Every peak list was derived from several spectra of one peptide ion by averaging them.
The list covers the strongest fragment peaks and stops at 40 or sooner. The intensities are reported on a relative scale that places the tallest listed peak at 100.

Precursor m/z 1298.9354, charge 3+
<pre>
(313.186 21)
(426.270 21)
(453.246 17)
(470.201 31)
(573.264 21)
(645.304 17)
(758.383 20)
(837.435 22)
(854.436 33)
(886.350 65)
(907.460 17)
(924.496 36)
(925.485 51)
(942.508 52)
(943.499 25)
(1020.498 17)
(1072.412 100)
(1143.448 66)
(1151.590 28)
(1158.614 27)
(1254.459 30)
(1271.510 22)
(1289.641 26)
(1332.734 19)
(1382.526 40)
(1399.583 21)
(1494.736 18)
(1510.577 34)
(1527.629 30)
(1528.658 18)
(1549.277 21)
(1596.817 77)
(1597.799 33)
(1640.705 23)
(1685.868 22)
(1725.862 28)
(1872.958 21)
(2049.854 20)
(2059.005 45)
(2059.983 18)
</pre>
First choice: GTFPQLNLAPVNFDALFMN(deam)YLQQQAGEGTEEHQDA (weak, 60%) or GTFPQLNLAPVN(deam)FDALFMNYLQQQAGEGTEEHQDA (very weak, 30%)
The site of the modification is ambiguous.
Ion assignments (first sequence):
* 453.246 = int(PQLN)
* 470.201 = y4
* 573.264 = int(PVNFD)
* 758.383 = b7
* 854.436 = b8-NH3
* 886.350 = y8
* 924.496 = b9-H2O
* 925.485 = b9-NH3
* 942.508 = b9
* 943.499 = b9 isotope
* 1072.412 = y10
* 1143.448 = y11
* 1254.459 = y12-NH3
* 1271.510 = y12
* 1382.526 = y13-NH3
* 1399.583 = y13
* 1510.577 = y14-NH3
* 1527.629 = y14
* 1528.658 = y14 isotope
* 1640.705 = y15
* 2049.854 = y18

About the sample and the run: The sample analysed here came from Escherichia coli. The peptide ions were fragmented by HCD.